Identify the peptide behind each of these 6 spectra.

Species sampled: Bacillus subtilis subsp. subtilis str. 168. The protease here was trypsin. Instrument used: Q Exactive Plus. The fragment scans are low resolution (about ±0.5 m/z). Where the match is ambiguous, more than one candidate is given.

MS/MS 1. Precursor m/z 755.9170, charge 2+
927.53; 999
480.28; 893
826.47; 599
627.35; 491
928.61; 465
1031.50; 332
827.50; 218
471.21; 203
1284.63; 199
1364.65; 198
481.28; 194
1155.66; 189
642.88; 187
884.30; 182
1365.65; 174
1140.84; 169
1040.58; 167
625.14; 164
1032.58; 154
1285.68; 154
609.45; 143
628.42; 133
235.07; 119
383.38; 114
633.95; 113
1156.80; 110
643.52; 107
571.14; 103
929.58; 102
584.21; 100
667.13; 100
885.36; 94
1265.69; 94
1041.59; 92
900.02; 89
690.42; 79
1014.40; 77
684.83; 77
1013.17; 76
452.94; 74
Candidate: IIEDITAQFPHVK (0.99)
Modified residues: none
Elemental formula: C70H111N17O20
Bonds covered: 10 of 12
From protein: 23S rRNA (uracil-C(5))-methyltransferase RlmCD (rlmCD, O31503)
Protein positions: 232-244
Identified fragments:
927.53,y8
480.28,y4
826.47,y7
627.35,y5
928.61,y8 13C
1031.50,b9
827.50,y7 13C
471.21,b4
1284.63,y11
1364.65,b12
481.28,y4 13C
1155.66,y10
642.88,y11^2+
1365.65,b12 13C
1040.58,y9
1032.58,b9 13C
1285.68,y11 13C
628.42,y5 13C
383.38,y3
1156.80,y10 13C
584.21,b5
1265.69,b11
1041.59,y9 13C
690.42,y12-18^2+
1014.40,b9-17

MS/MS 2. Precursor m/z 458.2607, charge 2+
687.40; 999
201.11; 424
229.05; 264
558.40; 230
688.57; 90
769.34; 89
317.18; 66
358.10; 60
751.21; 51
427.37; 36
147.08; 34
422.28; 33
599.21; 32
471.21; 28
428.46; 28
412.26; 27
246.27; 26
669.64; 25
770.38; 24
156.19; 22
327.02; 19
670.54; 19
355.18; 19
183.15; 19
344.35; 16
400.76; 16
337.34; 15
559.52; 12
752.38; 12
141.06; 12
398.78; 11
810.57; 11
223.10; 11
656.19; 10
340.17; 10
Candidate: DIELQGIK (0.99)
Modified residues: none
Elemental formula: C40H70N10O14
Bonds covered: 5 of 7
From protein: Putative penicillin-binding protein PbpX (pbpX, O31773)
Protein positions: 202-209
Identified fragments:
687.40,y6
201.11,a2
229.05,b2
558.40,y5
688.57,y6 13C
769.34,b7
317.18,y3
358.10,b3
147.08,y1
599.21,b5
471.21,b4
770.38,b7 13C
559.52,y5 13C

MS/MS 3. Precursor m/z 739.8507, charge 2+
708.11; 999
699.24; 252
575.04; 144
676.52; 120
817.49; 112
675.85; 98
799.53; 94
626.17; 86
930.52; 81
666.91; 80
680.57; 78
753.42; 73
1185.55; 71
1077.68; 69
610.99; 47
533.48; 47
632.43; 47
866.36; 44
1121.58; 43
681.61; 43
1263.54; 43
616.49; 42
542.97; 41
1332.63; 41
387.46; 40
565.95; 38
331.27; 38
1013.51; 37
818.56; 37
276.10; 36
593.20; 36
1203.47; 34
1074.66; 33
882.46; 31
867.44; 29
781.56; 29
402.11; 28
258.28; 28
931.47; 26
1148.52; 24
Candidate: SQDAFLHM(+15.99)KEEK (0.99)
Modified residues: oxidation on M8
Elemental formula: C63H99N17O22S
Bonds covered: 10 of 11
From protein: Quinol oxidase subunit 1 (qoxB, P34956)
Protein positions: 557-568
Identified fragments:
575.04,y9^2+
817.49,y6
799.53,b7
930.52,y7
666.91,b11^2+
680.57,y5
1185.55,b10-18
1077.68,y8
533.48,y4
632.43,y10^2+
681.61,y5 13C
1263.54,y10
1332.63,b11
331.27,b3
818.56,y6 13C
276.10,y2
1203.47,b10
1074.66,b9
781.56,b7-18
402.11,b4
258.28,y2-18
931.47,y7 13C
1148.52,y9

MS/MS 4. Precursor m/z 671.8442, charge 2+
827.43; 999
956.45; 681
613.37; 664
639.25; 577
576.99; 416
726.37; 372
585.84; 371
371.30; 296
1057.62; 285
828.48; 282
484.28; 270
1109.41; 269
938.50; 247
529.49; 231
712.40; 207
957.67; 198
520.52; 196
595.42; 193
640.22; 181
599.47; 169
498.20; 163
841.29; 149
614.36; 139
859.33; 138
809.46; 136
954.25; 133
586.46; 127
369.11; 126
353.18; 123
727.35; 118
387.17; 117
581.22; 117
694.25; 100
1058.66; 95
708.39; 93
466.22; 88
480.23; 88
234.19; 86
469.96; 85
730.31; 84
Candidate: GDLTETIEIHSK (0.99)
Modified residues: none
Elemental formula: C57H95N15O22
Bonds covered: 9 of 11
From protein: Methyl-accepting chemotaxis protein McpB (mcpB, P39215)
Protein positions: 323-334
Identified fragments:
827.43,y7
956.45,y8
613.37,y5
576.99,y10-18^2+
726.37,y6
585.84,y10^2+
371.30,y3
1057.62,y9
828.48,y7 13C
484.28,y4
1109.41,b10
938.50,y8-18
529.49,y9^2+
712.40,b7-18
498.20,b5-18
841.29,b8-18
614.36,y5 13C
859.33,b8
809.46,y7-18
369.11,b4-18
353.18,y3-18
727.35,y6 13C
387.17,b4
1058.66,y9 13C
708.39,y6-18
466.22,y4-18
234.19,y2
730.31,b7

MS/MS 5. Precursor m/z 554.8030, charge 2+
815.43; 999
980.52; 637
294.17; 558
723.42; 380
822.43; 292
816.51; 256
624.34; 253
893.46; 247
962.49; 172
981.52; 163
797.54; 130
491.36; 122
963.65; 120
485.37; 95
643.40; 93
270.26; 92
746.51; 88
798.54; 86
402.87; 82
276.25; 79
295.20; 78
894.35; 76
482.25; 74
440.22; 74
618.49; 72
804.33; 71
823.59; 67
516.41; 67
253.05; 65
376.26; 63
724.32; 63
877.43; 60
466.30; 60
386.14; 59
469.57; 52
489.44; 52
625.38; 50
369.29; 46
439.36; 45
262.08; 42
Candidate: KSAVVSAGDFK (0.99)
Modified residues: none
Elemental formula: C49H81N13O16
Bonds covered: 8 of 10
From protein: Large ribosomal subunit protein bL35 (rpmI, P55874)
Protein positions: 46-56
Identified fragments:
815.43,b9
980.52,y10
294.17,y2
723.42,y7
822.43,y8
816.51,b9 13C
624.34,y6
893.46,y9
962.49,b10
981.52,y10 13C
797.54,b9-18
963.65,b10 13C
485.37,b5
643.40,b7
270.26,b3-17
798.54,b9-18 13C
402.87,y8-18^2+
276.25,y2-18
894.35,y9 13C
804.33,y8-18
823.59,y8 13C
724.32,y7 13C
466.30,y4
386.14,b4
369.29,b4-17

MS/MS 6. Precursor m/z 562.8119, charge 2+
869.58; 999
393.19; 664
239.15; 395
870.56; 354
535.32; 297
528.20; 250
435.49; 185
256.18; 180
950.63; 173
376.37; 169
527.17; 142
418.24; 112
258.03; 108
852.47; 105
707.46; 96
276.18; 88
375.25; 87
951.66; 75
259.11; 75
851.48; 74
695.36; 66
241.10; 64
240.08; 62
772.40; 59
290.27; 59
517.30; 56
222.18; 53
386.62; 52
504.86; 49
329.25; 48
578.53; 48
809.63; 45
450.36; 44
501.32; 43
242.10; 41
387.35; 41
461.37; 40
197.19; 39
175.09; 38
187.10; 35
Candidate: VRPPKENER (0.99)
Modified residues: none
Elemental formula: C47H81N17O15
Bonds covered: 6 of 8
From protein: Transcription termination factor Rho (rho, Q03222)
Protein positions: 103-111
Identified fragments:
869.58,y7
239.15,b2-17
870.56,y7 13C
435.49,y7^2+
256.18,b2
950.63,b8
418.24,y3
852.47,y7-17
707.46,b6
951.66,b8 13C
851.48,y7-18
772.40,y6
578.53,b5
450.36,b4
175.09,y1